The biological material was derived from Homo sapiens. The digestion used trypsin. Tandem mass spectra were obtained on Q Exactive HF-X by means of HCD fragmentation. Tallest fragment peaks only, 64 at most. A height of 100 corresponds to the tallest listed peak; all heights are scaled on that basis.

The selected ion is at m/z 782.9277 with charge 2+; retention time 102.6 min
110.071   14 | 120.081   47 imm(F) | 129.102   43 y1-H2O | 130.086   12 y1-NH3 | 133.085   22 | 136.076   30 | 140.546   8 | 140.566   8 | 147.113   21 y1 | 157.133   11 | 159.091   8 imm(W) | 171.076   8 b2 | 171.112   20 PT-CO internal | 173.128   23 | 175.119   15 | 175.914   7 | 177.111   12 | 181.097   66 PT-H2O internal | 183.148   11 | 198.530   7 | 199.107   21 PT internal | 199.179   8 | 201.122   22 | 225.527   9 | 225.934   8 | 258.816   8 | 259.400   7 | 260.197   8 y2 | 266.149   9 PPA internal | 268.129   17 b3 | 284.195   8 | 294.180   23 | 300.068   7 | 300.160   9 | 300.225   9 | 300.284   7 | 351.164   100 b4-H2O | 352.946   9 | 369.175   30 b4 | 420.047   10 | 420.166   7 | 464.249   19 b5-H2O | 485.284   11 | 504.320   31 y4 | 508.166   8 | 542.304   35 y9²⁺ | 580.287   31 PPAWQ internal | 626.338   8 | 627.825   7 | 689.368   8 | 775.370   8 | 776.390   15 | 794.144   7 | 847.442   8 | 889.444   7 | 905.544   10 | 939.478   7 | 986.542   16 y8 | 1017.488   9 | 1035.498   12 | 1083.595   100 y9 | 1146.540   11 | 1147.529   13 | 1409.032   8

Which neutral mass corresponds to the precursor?
A neutral mass of 1563.841 Da follows from (m/z − 1.00728) × 2.

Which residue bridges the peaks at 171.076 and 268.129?
The separation is 97.053, consistent with proline (P) at residue mass 97.053.

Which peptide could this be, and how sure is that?
[Acetyl]-GAPTLPPAWQPFLK
Confidence: 99%

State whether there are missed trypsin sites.
No, none.

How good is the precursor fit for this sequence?
Since the calculated m/z is 782.9298, the error works out to -2.6 ppm.

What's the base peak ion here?
You are looking at b4-H2O at m/z 351.164, which corresponds to the first 4 residues (GAPT), charge 1+ after loss of water.